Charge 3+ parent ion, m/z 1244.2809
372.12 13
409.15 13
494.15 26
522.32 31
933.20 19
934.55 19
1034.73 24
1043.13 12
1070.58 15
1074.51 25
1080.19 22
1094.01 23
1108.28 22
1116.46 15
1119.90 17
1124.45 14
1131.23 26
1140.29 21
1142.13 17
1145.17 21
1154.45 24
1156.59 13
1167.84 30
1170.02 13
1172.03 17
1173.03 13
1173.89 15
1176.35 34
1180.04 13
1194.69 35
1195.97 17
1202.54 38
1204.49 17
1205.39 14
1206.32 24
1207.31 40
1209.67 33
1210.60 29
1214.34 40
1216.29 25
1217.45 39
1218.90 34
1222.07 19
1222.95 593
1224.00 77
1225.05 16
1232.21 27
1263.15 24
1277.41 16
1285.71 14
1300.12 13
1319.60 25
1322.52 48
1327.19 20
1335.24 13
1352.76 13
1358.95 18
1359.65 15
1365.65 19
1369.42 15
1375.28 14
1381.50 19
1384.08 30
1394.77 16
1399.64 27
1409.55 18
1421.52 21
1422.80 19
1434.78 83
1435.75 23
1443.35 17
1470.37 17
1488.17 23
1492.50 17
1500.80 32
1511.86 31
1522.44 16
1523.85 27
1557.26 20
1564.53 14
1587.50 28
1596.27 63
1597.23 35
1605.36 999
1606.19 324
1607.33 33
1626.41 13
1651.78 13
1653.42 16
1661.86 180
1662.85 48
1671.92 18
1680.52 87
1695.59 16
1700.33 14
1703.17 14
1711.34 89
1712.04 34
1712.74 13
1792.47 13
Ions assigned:
m/z 1605.36: y27^2+
m/z 1661.86: y28^2+
m/z 1711.34: y29^2+
m/z 1680.52: b29^2+
m/z 1434.78: y24^2+
m/z 1596.27: y27-H2O^2+
m/z 1322.52: y11
m/z 1209.67: y10
m/z 1500.80: b13
m/z 522.32: b5
m/z 1384.08: y23^2+
m/z 1210.60: y10 isotope
m/z 1523.85: b26^2+
m/z 1319.60: y22^2+
m/z 1263.15: y21^2+
m/z 1034.73: y18^2+
Proposed peptide: LPVVLPEDTEIYMYEASEETVIEEEHVTLPQK
Confidence: 99%
Runners-up: none in contention
Mods: none | Calculated mass: 3729.8223 Da | Explained intensity: 40% | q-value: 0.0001 | Order not shown by the fragments: L1-V3, P6-D8, Y12-M13, E15-V21, E23-H26, V27-L29, P30-K32

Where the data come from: The enzyme used for digestion was trypsin. The fragmentation method was CID. Fragment m/z values are accurate only to about 0.5.